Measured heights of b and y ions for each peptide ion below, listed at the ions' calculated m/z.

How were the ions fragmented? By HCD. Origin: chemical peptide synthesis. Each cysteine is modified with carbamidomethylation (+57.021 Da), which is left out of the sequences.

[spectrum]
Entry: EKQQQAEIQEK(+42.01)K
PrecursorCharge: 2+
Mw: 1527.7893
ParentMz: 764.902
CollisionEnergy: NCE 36
m/z (Th)|RelativeIntensity|assignment
147.113|0.220|y(1)
258.145|0.180|b(2)
317.218|1.000|y(2)
386.203|0.420|b(3)
446.261|0.330|y(3)
514.262|0.050|b(4)
574.320|0.370|y(4)
642.321|0.040|b(5)
687.404|0.400|y(5)
700.381|0.090|y(11)^2
713.358|0.050|b(6)
816.446|0.270|y(6)
842.400|0.060|b(7)
887.483|0.540|y(7)
955.484|0.060|b(8)
1015.542|0.170|y(8)
1083.543|0.040|b(9)
1143.600|0.160|y(9)
1212.585|0.050|b(10)
1271.659|0.090|y(10)

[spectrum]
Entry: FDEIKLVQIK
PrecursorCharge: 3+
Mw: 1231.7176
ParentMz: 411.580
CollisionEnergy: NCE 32
m/z (Th)|RelativeIntensity|assignment
147.113|0.720|y(1)
260.197|0.440|y(2)
263.103|0.440|b(2)
364.755|0.240|y(6)^2
388.255|0.340|y(3)
392.145|0.250|b(3)
421.297|0.210|y(7)^2
485.818|0.090|y(8)^2
487.324|0.710|y(4)
543.332|0.530|y(9)^2
600.408|1.000|y(5)
728.503|0.880|y(6)
746.408|0.060|b(6)
841.587|0.190|y(7)

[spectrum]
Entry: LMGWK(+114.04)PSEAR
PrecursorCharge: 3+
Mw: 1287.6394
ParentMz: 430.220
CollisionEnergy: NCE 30
m/z (Th)|RelativeIntensity|assignment
175.119|0.110|y(1)
231.619|0.010|y(4)^2
245.132|0.040|b(2)
246.156|0.350|y(2)
280.145|0.080|y(5)^2
302.153|0.030|b(3)
375.199|0.140|y(3)
401.214|0.100|y(6)^2
462.231|1.000|y(4)
488.233|0.020|b(4)
494.254|0.030|y(7)^2
559.283|0.890|y(5)
588.285|0.020|y(9)^2
730.370|0.010|b(5)
801.421|0.110|y(6)

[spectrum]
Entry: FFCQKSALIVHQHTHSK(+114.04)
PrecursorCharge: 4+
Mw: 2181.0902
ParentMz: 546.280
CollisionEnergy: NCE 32
m/z (Th)|RelativeIntensity|assignment
131.081|0.050|y(1)^2
261.156|0.540|y(1)
295.144|0.590|b(2)
348.188|0.570|y(2)
435.202|0.090|b(7)^2
455.175|0.240|b(3)
485.247|0.340|y(3)
487.255|0.150|b(12)^3
494.739|0.550|y(7)^2
544.273|0.460|y(8)^2
586.294|0.700|y(4)
600.815|0.350|y(9)^2
612.310|0.110|b(15)^3
629.992|1.000|y(15)^3
641.321|0.500|b(16)^3
679.015|0.990|y(16)^3
692.876|0.160|y(11)^2
711.328|0.120|b(5)
723.353|0.520|y(5)
736.392|0.510|y(12)^2
800.439|0.370|y(13)^2
851.412|0.320|y(6)
869.397|0.250|b(7)
982.482|0.260|b(8)
988.471|0.220|y(7)

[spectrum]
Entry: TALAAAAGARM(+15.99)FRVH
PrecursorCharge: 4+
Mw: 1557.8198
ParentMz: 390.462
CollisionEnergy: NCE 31
m/z (Th)|RelativeIntensity|assignment
156.077|0.349|y(1)
173.092|0.603|b(2)
255.145|0.024|y(2)
286.176|0.084|b(3)
354.187|0.036|y(9)^3
357.213|0.036|b(4)
377.866|0.048|y(10)^3
401.545|0.024|y(11)^3
411.246|0.024|y(3)
428.250|0.024|b(5)
495.259|0.289|y(8)^2
499.287|0.253|b(6)
530.777|0.542|y(9)^2
558.315|0.036|y(4)
566.296|0.832|y(10)^2
570.325|0.675|b(7)
601.814|1.000|y(11)^2
637.333|0.807|y(12)^2
693.875|0.012|y(13)^2

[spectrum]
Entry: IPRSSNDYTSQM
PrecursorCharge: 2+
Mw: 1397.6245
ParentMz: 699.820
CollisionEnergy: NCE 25
m/z (Th)|RelativeIntensity|assignment
150.058|0.140|y(1)
211.144|0.110|b(2)
278.117|0.440|y(2)
365.149|0.290|y(3)
367.245|0.070|b(3)
385.693|0.050|b(7)^2
466.197|0.150|y(4)
467.225|0.080|b(8)^2
517.749|0.240|b(9)^2
561.265|0.160|b(10)^2
625.294|0.510|b(11)^2
629.260|0.060|y(5)
643.278|0.190|y(11)^2
655.352|0.060|b(6)
770.379|0.370|b(7)
933.442|0.660|b(8)
1034.490|1.000|b(9)
1121.522|0.710|b(10)
1249.581|0.150|b(11)
1285.548|0.090|y(11)

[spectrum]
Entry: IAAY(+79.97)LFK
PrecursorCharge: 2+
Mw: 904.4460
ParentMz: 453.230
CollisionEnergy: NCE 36
m/z (Th)|RelativeIntensity|assignment
147.113|0.370|y(1)
185.128|0.420|b(2)
256.166|0.050|b(3)
294.181|0.870|y(2)
407.265|0.460|y(3)
499.195|0.760|b(4)
650.295|0.380|y(4)
721.332|0.720|y(5)
792.369|1.000|y(6)

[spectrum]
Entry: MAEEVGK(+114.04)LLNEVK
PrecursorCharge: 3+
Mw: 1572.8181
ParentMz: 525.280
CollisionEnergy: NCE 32
m/z (Th)|RelativeIntensity|assignment
147.113|0.430|y(1)
203.085|0.490|b(2)
246.181|0.360|y(2)
332.127|0.210|b(3)
375.224|0.100|y(3)
461.170|0.180|b(4)
479.290|0.170|y(7)^2
489.267|0.660|y(4)
507.801|0.170|y(8)^2
557.335|0.210|y(9)^2
560.238|0.120|b(5)
602.351|0.990|y(5)
621.856|0.060|y(10)^2
686.378|0.080|y(11)^2
715.435|1.000|y(6)
721.896|0.270|y(12)^2
859.398|0.080|b(7)
957.573|0.200|y(7)
1014.594|0.820|y(8)
1113.663|0.200|y(9)
1242.705|0.070|y(10)

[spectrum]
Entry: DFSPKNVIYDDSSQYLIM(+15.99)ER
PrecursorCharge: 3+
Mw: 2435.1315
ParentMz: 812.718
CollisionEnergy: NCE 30
m/z (Th)|RelativeIntensity|assignment
175.119|0.188|y(1)
263.103|0.281|b(2)
304.162|0.188|y(2)
350.135|0.156|b(3)
451.197|0.688|y(3)
451.243|0.062|b(8)^2
484.747|0.094|y(7)^2
532.774|0.062|b(9)^2
564.281|0.750|y(4)
677.365|0.781|y(5)
689.325|0.094|b(6)
691.317|0.156|b(12)^2
788.394|0.625|b(7)
840.428|1.000|y(6)
880.394|0.156|b(15)^2
901.478|0.719|b(8)
968.487|0.312|y(7)
1055.519|0.281|y(8)
1064.541|0.219|b(9)
1142.551|0.188|y(9)
1179.568|0.125|b(10)
1257.578|0.094|y(10)
1294.595|0.188|b(11)
1372.605|0.125|y(11)
1596.718|0.094|b(14)

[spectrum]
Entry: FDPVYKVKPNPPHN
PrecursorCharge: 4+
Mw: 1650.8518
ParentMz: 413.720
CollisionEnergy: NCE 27
m/z (Th)|RelativeIntensity|assignment
133.061|0.140|y(1)
232.616|0.020|y(4)^2
263.103|0.110|b(2)
270.120|0.030|y(2)
338.164|0.070|y(6)^2
360.155|0.010|b(3)
367.172|0.030|y(3)
398.552|0.030|y(10)^3
402.212|0.030|y(7)^2
431.575|0.050|y(11)^3
451.746|0.060|y(8)^2
463.926|1.000|y(12)^3
502.268|0.470|y(13)^3
507.273|0.030|b(13)^3
515.793|0.120|y(9)^2
578.268|0.020|y(5)
597.325|0.370|y(10)^2
646.859|0.110|y(11)^2
675.321|0.100|y(6)
803.416|0.030|y(7)
902.484|0.030|y(8)

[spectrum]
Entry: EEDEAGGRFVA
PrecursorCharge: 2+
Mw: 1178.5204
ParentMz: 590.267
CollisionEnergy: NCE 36
m/z (Th)|RelativeIntensity|assignment
189.123|0.040|y(2)
259.092|0.080|b(2)
374.119|0.040|b(3)
492.293|0.020|y(4)
549.314|0.120|y(5)
606.336|1.000|y(6)
677.373|0.860|y(7)
806.416|0.280|y(8)
844.343|0.060|b(8)
921.442|0.450|y(9)
991.412|0.020|b(9)
1050.485|0.040|y(10)

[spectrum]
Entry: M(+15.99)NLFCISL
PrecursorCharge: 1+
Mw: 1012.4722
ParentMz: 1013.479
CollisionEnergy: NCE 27
m/z (Th)|RelativeIntensity|assignment
262.086|0.410|b(2)
332.218|0.040|y(3)
375.170|1.000|b(3)
492.249|0.150|y(4)
522.238|0.620|b(4)
639.317|0.140|y(5)
682.269|0.560|b(5)
752.401|0.040|y(6)
795.353|0.510|b(6)
882.385|0.170|b(7)

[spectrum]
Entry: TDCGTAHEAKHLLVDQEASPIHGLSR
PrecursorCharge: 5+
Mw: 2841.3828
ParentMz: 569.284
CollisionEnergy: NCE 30
m/z (Th)|RelativeIntensity|assignment
175.119|0.040|y(1)
217.082|0.350|b(2)
262.151|0.020|y(2)
285.161|0.350|y(5)^2
341.703|0.010|y(6)^2
372.142|0.010|b(7)^2
375.235|0.020|y(3)
377.113|0.020|b(3)
390.230|0.410|y(7)^2
432.257|0.400|y(4)
433.746|0.190|y(8)^2
469.264|0.190|y(9)^2
478.898|0.020|b(13)^3
533.786|0.150|y(10)^2
550.263|0.070|b(15)^3
569.315|1.000|y(5)
591.320|0.080|y(16)^3
597.815|0.100|y(11)^2
635.964|0.050|b(17)^3
655.328|0.270|y(12)^2
657.697|0.020|y(18)^3
661.301|0.060|b(12)^2
700.711|0.050|y(19)^3
704.863|0.240|y(13)^2
717.843|0.130|b(13)^2
761.405|0.150|y(14)^2
767.378|0.080|b(14)^2
770.077|0.040|y(21)^3
779.452|0.390|y(7)
817.947|0.050|y(15)^2
824.891|0.090|b(15)^2
866.484|0.180|y(8)
888.920|0.050|b(16)^2
937.521|0.120|y(9)
953.442|0.040|b(17)^2
1066.564|0.050|y(10)

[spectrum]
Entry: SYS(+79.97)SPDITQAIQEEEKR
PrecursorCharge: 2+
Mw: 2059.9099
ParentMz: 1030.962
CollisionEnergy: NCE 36
m/z (Th)|RelativeIntensity|assignment
175.119|0.260|y(1)
251.103|0.120|b(2)
303.214|0.200|y(2)
432.257|0.080|y(3)
561.299|0.170|y(4)
690.342|0.190|y(5)
778.899|0.170|y(13)^2
818.400|0.470|y(6)
822.415|0.080|y(14)^2
931.484|0.440|y(7)
1002.521|0.660|y(8)
1130.580|0.580|y(9)
1231.628|1.000|y(10)
1344.712|0.240|y(11)
1459.739|0.120|y(12)
1556.792|0.280|y(13)